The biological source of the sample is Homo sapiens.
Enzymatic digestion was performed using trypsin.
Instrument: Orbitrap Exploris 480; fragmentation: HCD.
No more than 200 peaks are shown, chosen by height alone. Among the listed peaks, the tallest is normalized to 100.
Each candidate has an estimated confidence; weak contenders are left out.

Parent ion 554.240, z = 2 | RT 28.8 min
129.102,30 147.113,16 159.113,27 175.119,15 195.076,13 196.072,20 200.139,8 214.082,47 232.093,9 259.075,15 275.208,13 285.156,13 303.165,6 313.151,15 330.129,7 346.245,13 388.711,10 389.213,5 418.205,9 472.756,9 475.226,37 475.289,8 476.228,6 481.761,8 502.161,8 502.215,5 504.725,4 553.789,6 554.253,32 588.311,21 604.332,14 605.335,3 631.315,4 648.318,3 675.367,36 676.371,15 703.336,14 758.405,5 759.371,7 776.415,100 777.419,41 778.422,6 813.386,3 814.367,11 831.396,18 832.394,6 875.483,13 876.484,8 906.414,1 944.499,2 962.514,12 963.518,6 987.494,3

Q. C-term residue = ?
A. R, arginine.

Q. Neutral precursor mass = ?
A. 1106.465 Da, from (m/z − 1.00728) × 2.

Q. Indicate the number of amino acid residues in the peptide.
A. Its length is 10 residues.

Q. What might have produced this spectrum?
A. EM[Oxidation]QDLGGGER
Confidence: secure

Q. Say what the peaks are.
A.
| m/z | ion |
|---|---|
| 175.119 | y1 |
| 259.075 | b2-H2O |
| 285.156 | int LGGG |
| 418.205 | y4 |
| 475.226 | y5 |
| 476.228 | y5 isotope |
| 502.161 | b4-H2O |
| 588.311 | y6 |
| 703.336 | y7 |
| 813.386 | y8-H2O |
| 814.367 | y8-NH3 |
| 831.396 | y8 |
| 832.394 | y8 isotope |

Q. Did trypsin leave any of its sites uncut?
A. Missed sites: 0.

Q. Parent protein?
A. Desmoglein-1 (DSG1, Q02413), residues 641 to 650.